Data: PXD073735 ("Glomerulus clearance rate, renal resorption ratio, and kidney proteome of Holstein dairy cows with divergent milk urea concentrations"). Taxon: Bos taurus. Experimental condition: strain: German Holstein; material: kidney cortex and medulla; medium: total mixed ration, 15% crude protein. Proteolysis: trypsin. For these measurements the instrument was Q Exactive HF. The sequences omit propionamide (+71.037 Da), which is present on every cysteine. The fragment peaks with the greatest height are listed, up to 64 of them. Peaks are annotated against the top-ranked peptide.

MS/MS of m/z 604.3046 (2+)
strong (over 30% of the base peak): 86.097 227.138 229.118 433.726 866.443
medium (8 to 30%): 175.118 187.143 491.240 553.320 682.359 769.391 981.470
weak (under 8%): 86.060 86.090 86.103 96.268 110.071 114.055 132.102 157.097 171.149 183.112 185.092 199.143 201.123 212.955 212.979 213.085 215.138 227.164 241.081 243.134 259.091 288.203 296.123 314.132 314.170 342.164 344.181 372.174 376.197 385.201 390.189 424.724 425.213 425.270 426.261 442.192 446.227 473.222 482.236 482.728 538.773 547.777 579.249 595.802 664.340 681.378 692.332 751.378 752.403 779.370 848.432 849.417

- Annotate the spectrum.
  y7^2 433.726, y7 866.443, immonium L/I 86.097, LD internal 229.118, b2 227.138, y6 769.391, y1 175.118, y8 981.470, y8^2 491.240, y4 553.320, y5 682.359, LD-28 internal 201.123, PS internal 185.092, b1 114.055, y6^2 385.201, y2 288.203, a2 199.143, y7-18^2 424.724, b3 342.164, PSEQ internal 442.192, y7-18 848.432, y7-17^2 425.213, PSE-18 internal 296.123, PS-28 internal 157.097, y7-17 849.417, a1 86.060, y8-18^2 482.236, PSEQH internal 579.249, y8-17^2 482.728, PSEQHL internal 692.332, y9^2 547.777, immonium H 110.071, y6-18 751.378, y6-18^2 376.197, a3 314.170, PSE internal 314.132, y9-18^2 538.773, DP internal 213.085

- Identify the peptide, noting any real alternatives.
  (ac)-ALDPSEQHLR (confidence 99%)